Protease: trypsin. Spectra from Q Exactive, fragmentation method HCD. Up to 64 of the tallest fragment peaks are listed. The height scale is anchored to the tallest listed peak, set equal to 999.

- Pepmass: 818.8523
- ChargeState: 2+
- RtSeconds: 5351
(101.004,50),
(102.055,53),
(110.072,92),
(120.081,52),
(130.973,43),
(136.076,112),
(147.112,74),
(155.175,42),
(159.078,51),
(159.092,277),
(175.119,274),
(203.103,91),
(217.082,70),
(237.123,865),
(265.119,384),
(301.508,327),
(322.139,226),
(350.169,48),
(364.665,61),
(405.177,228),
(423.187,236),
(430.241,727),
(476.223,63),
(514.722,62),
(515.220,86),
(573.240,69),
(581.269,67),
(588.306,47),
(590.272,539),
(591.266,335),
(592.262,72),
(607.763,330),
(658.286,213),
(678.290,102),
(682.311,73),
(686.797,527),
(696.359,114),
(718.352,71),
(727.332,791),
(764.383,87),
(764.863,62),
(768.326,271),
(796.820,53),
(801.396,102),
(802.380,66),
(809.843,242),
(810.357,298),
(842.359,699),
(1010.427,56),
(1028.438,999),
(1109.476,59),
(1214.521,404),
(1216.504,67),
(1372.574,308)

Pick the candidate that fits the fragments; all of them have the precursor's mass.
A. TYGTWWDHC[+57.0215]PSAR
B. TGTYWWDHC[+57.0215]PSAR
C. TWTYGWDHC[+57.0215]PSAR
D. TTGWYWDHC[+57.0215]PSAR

Result: A, TYGTWWDHC[+57.0215]PSAR.

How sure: 99%
Fragment ions: y1 (175.119) | y4 (430.241) | y5 (590.272) | y6 (727.332) | y7 (842.359) | y8 (1028.438) | y8++ (514.722) | y9 (1214.521) | y9++ (607.763) | y10++ (658.286) | y11 (1372.574) | y11++ (686.797) | y12++ (768.326) | b2 (265.119) | b3 (322.139) | b4 (423.187) | y5-NH3 (573.240) | y8-H2O (1010.427) | y11-NH3++ (678.290) | b4-H2O (405.177) | b8-H2O++ (515.220) | a2 (237.123) | prec-H2O++ (809.843) | int(GT) (159.078) | imm. H (110.072) | imm. Y (136.076) | imm. W (159.092)